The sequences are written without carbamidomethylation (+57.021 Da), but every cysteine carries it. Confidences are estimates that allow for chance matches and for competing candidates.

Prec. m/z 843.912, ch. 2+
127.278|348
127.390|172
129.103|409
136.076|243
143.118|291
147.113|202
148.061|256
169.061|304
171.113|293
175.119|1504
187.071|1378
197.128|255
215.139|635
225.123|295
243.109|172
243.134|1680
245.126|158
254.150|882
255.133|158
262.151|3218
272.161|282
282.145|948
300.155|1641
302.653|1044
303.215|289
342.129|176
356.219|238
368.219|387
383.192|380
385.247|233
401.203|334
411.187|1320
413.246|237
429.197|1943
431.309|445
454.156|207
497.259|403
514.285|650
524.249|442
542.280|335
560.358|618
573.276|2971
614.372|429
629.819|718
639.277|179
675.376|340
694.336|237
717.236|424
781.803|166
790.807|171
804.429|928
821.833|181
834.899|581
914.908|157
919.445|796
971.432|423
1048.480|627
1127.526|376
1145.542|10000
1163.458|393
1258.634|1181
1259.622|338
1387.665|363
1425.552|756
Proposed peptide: EGLELPEDEDEKKR 0.99
PTMs: none | Formula: C70H115N19O29 | Matched intensity: 72% | Backbone bonds with an ion: 12 of 13 | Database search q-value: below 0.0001 | From protein: Heat shock protein 90 (EmuJ_000008700, A0A087VWA8) | Position in protein: 27-40 | Protein's organism: Echinococcus multilocularis | Neutral mass: 1685.809 Da
Fragment annotation:
143.12  internal-GL-28
169.06  b2-18
171.11  internal-GL
175.12  y1
187.07  b2
215.14  internal-LE-28
225.12  internal-LE-18
243.13  internal-LE
272.16  a3
282.15  b3-18
300.16  b3
303.22  y2
342.13  internal-PED
356.22  internal-LEL
401.20  a4
411.19  b4-18
429.20  b4
431.31  y3
514.29  a5
542.28  b5
560.36  y4
573.28  y9^2+
629.82  y10^2+
675.38  y5
694.34  y11^2+
804.43  y6
834.90  precursor-18^2+
919.45  y7
1048.48  y8
1127.53  y9-18
1145.54  y9
1258.63  y10
1387.67  y11

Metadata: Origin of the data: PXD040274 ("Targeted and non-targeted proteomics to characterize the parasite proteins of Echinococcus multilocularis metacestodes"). The specimen is from Echinococcus multilocularis. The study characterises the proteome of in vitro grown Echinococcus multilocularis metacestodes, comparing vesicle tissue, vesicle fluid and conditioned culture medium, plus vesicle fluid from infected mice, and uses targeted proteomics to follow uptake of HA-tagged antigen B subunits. enzyme=trypsin. Peptides were fragmented with HCD.